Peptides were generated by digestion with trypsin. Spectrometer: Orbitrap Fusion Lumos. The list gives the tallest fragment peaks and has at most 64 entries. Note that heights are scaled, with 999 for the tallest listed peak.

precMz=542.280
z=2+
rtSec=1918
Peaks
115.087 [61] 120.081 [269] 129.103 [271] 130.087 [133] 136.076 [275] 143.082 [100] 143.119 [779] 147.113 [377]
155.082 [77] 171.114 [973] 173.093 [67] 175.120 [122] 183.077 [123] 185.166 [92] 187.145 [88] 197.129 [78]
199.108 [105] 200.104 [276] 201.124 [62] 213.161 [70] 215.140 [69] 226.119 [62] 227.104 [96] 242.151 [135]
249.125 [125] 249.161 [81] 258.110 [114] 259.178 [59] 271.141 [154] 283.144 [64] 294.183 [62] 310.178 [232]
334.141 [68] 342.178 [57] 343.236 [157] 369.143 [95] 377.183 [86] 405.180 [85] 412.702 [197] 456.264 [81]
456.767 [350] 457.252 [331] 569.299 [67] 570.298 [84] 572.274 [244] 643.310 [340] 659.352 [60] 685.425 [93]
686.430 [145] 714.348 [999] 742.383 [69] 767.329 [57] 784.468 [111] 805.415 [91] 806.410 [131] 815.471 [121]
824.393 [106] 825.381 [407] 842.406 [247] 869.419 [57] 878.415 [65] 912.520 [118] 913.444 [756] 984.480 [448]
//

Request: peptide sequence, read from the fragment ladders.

For the precursor at m/z 542.280 in charge state 2+, the neutral mass is 1082.545 Da.

Here is the y series, read from the C-terminus and starting from water plus a proton (19.018):
y1 147.113: +128.095 = K
y2 310.178: +163.065 = Y
y4 572.274: +262.096 = tentatively D + F, or M + M, order unknown
y5 643.310: +71.036 = A
y6 714.348: +71.038 = A
y7 842.406: +128.058 = Q
y8 913.444: +71.038 = A
y9 984.480: +71.036 = A
From the last y ion up to MH+: 99.07 = V

b series, N-terminal end first, starting from the mass of a proton (1.007):
b2 171.114: +170.107 = tentatively A + V, or G + L/I, order unknown
b3 242.151: +71.037 = A

That gives VAAQAA<gap 262.096>YK; these steps do not settle the rest.

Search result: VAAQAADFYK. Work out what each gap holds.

262.096: DF, 262.095 by calculation
The peptide's calculated mass is 1082.540 Da.

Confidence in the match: 99%
Ion assignments: 147.11 (y(1)), 310.18 (y(2)), 572.27 (y(4)), 643.31 (y(5)), 714.35 (y(6)), 842.41 (y(7)), 913.44 (y(8)), 984.48 (y(9)), 171.11 (b(2)), 242.15 (b(3)), 129.10 (y(1)-H2O), 130.09 (y(1)-NH3), 824.39 (y(7)-H2O), 825.38 (y(7)-NH3), 412.70 (y(7)-H2O 2+), 143.12 (a(2)), 115.09 (int AA-CO), 143.08 (int AA), 200.10 (int AQ), 258.11 (int AAD), 271.14 (int AAQ), 334.14 (int ADF), 342.18 (int AAQA), 405.18 (int AADF), 120.08 (immonium F), 136.08 (immonium Y)